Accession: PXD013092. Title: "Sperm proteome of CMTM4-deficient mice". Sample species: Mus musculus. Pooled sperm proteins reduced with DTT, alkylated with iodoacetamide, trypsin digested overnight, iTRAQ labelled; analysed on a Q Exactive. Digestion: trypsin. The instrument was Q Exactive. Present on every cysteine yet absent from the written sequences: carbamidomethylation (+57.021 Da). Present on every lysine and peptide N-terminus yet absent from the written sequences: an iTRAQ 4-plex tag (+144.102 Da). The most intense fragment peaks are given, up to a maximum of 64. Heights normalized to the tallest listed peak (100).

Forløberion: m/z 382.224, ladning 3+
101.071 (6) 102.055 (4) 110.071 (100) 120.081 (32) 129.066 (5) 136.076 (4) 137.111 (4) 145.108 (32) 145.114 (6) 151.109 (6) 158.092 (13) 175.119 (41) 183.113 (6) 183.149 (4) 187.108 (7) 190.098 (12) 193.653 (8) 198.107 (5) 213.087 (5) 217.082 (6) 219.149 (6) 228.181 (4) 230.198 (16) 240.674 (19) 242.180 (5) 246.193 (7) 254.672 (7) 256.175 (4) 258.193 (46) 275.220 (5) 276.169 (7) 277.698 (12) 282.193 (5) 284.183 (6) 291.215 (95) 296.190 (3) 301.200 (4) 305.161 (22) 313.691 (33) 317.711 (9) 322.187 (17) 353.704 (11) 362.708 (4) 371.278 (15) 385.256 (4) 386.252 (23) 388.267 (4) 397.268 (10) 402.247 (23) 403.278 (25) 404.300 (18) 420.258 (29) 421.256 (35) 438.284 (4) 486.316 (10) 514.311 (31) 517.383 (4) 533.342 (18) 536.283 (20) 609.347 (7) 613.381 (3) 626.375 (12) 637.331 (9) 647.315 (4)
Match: IIHTDVFR
Conf.: 0.99
Close rivals: n/a
Modifications: only the fixed ones
Chemical formula: C50[13C]3H85N14[15N]O13
Calculated monoisotopic mass: 1143.6522 Da
Explained intensity: 45%
Bonds covered: 7 of 7
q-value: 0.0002
Source protein: Transmembrane 9 superfamily member 1 (Tm9sf1, Q9DBU0)
Fragment annotation: 175.119 y1, 322.187 y2, 421.256 y3, 536.283 y4, 637.331 y5, 258.193 b1, 371.278 b2, 254.672 b3 2+, 362.708 b5 2+, 158.092 y1-NH3, 305.161 y2-NH3, 296.190 b4-H2O 2+, 353.704 b5-H2O 2+, 230.198 a1, 217.082 internal TD, 110.071 H immonium, 120.081 F immonium, 145.108 intact tag